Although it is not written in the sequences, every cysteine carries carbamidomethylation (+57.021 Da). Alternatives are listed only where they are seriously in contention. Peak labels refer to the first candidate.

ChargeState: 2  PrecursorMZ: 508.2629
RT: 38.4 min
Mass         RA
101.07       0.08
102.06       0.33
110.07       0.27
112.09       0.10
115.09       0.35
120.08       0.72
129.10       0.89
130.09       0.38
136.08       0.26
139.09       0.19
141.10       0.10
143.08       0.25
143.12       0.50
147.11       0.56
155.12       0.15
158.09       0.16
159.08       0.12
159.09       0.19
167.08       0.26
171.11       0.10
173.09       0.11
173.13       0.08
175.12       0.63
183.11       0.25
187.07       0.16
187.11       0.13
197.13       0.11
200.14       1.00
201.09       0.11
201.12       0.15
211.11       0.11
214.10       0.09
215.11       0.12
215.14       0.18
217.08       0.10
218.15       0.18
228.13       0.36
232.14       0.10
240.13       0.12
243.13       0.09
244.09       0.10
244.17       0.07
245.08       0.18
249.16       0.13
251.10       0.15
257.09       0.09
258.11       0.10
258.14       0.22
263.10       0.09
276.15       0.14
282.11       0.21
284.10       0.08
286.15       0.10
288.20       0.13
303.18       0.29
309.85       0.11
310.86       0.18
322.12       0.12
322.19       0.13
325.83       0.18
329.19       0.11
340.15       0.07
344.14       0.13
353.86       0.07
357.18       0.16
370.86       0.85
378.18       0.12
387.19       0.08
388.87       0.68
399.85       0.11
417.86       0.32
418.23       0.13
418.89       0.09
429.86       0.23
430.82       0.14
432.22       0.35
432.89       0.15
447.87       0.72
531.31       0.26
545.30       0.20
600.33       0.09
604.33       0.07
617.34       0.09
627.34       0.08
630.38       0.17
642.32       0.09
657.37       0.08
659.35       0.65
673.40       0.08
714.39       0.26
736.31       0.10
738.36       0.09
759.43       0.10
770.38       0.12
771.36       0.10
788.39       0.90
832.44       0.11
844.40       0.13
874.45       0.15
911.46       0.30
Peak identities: 175.12 [y1]; 232.14 [y2]; 303.18 [y3]; 432.22 [y4]; 545.30 [y5]; 659.35 [y6]; 788.39 [y7]; 228.13 [b2]; 357.18 [b3]; 158.09 [y1-NH3]; 215.11 [y2-NH3]; 286.15 [y3-NH3]; 642.32 [y6-NH3]; 770.38 [y7-H2O]; 771.36 [y7-NH3]; 211.11 [b2-NH3]; 340.15 [b3-NH3]; 200.14 [a2]; 102.06 [E immonium]; 112.09 [R-NH3 immonium]
Leading candidate: NLENIEAGR (confidence 99%)
Error: +1.8 ppm | Matched intensity: 27% | Cleavages seen: 7 of 8 | Source protein: Neurobeachin-like protein 2 (NBEAL2, Q6ZNJ1) | Organism: Homo sapiens | Precursor neutral mass: 1014.511 Da

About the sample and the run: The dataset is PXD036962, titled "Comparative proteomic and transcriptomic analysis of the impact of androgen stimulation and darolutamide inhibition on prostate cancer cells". Sample species: Homo sapiens. Recorded for this sample: strain: VCaP; material: prostate cancer cell line. The peptides come from proteins digested with trypsin. Instrument = Q Exactive Plus; fragmentation = HCD.